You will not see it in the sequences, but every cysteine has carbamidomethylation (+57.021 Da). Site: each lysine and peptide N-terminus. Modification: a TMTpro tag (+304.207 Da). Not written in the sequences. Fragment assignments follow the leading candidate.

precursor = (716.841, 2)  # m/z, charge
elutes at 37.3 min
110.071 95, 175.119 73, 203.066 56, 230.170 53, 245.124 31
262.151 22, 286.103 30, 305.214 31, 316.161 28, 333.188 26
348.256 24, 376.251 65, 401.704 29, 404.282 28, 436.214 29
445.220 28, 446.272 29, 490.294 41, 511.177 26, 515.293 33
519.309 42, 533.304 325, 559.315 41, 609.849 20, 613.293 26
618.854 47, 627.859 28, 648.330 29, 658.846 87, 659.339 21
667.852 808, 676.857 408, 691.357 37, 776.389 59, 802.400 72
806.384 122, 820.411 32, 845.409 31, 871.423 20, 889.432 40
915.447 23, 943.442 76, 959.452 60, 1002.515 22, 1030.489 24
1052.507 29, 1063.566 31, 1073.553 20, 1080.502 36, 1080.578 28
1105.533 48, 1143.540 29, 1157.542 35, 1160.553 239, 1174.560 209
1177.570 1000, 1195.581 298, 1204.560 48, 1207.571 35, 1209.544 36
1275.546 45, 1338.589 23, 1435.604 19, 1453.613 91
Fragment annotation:
175.119: y1+
262.151: y2+
333.188: y3+
446.272: y4+
533.304: y5+
648.330: y6+
776.389: y7+
376.251: b1+
490.294: b2+
245.124: y2-NH3+
316.161: y3-NH3+
515.293: y5-H2O+
845.409: y8-H3PO4+
959.452: y9-H3PO4+
559.315: b3-H3PO4+
802.400: b5-H3PO4+
889.432: b6-H3PO4+
1002.515: b7-H3PO4+
1073.553: b8-H3PO4+
348.256: a1+
667.852: precursor-H3PO4++
305.214: cleaved tag
Likeliest peptide: ANS[Phospho]QDSLASR - 0.99
Modifications: phosphorylation on S3; Elemental formula: C48[13C]7H95N16[15N]2O24P; Explained intensity: 34%; Bond coverage: 9 of 9; Source protein: Microtubule-associated protein 1S (Map1s, Q8C052); Neutral mass: 1431.667 Da; Residues whose order the peaks leave open: none

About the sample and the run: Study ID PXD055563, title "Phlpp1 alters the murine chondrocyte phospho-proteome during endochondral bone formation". Material from Mus musculus was analysed. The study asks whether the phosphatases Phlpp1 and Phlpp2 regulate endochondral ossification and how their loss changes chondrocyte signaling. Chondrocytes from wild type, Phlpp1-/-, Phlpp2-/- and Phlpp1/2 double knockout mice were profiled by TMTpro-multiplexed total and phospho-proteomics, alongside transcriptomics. Digested with trypsin. The spectra were recorded on Orbitrap Fusion Lumos.